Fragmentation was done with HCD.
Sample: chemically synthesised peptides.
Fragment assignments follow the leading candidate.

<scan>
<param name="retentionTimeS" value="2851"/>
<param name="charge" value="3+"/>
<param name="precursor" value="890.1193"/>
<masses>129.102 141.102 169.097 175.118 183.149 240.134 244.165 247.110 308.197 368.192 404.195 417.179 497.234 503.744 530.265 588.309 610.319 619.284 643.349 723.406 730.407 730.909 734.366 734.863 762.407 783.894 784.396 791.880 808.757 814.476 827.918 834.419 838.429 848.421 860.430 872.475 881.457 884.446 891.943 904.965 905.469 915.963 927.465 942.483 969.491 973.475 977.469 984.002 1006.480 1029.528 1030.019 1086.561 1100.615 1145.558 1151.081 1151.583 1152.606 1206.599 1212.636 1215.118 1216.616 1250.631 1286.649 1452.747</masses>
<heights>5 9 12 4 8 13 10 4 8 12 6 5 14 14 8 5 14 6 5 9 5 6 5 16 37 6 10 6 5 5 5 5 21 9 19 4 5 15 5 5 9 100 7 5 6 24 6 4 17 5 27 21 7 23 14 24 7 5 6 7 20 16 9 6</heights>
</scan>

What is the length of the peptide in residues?
Residue count: 24.

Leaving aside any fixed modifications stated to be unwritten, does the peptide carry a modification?
Yes, as follows: carbamidomethylation on C10 and carbamidomethylation on C22.

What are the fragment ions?
y2 = 244.165, y3 = 404.195, y5 = 619.284, y8 = 860.430, y16++ = 915.963, y17++ = 973.475, y18++ = 1030.019, y19++ = 1086.561, y20++ = 1151.081, y21++ = 1215.118, y22++ = 1250.631, b2 = 169.097, b3 = 240.134, b4 = 368.192, b5 = 497.234, b6 = 610.319, b7 = 723.406, b8 = 838.429, b14++ = 791.880, b15++ = 848.421, b16++ = 904.965, y1-H2O = 129.102, y21-NH3++ = 1206.599, a2 = 141.102, parent-NH3+++ = 884.446, b16++ iso1 = 905.469, y20++ iso1 = 1151.583

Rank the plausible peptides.
PAAQELLDPC[Carbamidomethyl]TRETLLGALSQC[Carbamidomethyl]PK - 99%

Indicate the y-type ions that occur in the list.
y2, y3, y5, y8, y16, y17, y18, y19, y20, y21 and y22.

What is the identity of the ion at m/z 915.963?
The m/z 915.963 peak is y16++, meaning the last 16 residues (PCTRETLLGALSQCPK), charge 2+.

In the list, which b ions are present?
b2, b3, b4, b5, b6, b7, b8, b14, b15 and b16.

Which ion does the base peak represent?
mz=915.963; ion=y16++; description=the last 16 residues (PCTRETLLGALSQCPK), charge 2+